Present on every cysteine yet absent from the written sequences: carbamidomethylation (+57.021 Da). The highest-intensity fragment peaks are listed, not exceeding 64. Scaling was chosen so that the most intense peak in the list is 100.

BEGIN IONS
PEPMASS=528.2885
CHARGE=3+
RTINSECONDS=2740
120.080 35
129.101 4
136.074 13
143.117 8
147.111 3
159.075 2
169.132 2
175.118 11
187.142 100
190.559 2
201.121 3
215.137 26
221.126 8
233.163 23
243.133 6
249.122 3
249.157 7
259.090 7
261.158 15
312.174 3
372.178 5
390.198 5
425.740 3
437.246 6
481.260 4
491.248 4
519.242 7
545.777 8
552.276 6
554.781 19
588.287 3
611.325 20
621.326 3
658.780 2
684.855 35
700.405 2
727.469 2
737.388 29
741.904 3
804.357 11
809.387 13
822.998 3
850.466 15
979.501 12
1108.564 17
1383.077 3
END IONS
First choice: TLFLEEIGKDYVR
Confidence: 99%
Modified residues: none | Theoretical neutral mass: 1581.8403 Da | Bonds covered: 8 of 12 | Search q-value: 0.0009 | Neutral mass: 1581.844 Da | Order taken from the database: T1-L2, G8-K9, Y11-V12
Peak identities: 187.142 a2+ | 120.080 Imm-F | 684.855 y11++ | 737.388 y6+ | 215.137 b2+ | 233.163 int. LF-CO | 611.325 y10++ | 554.781 y9++ | 1108.564 y9+ | 850.466 y7+ | 261.158 int. LF | 136.074 Imm-Y | 175.118 y1+ | 545.777 y9-H2O++ | 259.090 int. EE | 519.242 int. FLEE | 552.276 y4+ | 437.246 y3+ | 243.133 int. LE | 390.198 int. FLE | 481.260 y8-H2O++ | 425.740 y7++

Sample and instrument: Proteins were proteolysed with trypsin. The measurements used Orbitrap Exploris 480 as the mass spectrometer and HCD for fragmentation.